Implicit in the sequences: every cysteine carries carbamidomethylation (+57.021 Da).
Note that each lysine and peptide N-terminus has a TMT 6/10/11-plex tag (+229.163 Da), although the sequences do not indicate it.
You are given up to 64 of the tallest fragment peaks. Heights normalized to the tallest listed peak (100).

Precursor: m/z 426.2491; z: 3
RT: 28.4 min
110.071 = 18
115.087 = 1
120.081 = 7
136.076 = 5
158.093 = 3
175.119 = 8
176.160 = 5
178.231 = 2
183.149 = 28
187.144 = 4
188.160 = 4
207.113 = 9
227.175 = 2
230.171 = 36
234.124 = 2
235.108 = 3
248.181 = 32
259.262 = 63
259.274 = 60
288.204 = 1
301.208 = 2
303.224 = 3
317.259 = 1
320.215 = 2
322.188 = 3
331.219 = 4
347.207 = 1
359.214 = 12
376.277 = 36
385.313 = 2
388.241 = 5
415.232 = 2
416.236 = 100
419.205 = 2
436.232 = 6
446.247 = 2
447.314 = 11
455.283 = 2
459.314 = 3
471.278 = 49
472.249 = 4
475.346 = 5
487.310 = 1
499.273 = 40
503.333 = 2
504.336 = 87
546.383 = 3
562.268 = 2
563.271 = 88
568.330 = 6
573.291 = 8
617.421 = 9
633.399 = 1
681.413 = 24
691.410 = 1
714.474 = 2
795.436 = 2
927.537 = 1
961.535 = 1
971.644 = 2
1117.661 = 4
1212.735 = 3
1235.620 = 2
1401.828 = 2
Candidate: EGM[+15.9949]PIGAK
Estimated confidence: 99%
Elemental formula: C50[13C]8H99N11[15N]2O16S; Calculated mass: 1275.7263 Da; Cleavages seen: 7 of 7; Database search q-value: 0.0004; Observed mass: 1275.725 Da
Matched peaks:
ion	m/z
b2	416.236
b3	563.271
y3	504.336
b3-CH4SO	499.273
cleaved tag	230.171
y1	376.277
b1	359.214
y2	447.314
y4	617.421
a2	388.241
a1	331.219
y5	714.474
y3-NH3	487.310

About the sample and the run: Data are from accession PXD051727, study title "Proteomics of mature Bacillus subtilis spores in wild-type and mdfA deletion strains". The sample originates from Bacillus subtilis PY79. Sample conditions: strain: PY79; material: mature spores; extract: high pH reversed-phase peptide fraction; fraction: 4. Proteins were cut into peptides with trypsin. Source instrument: Orbitrap Fusion.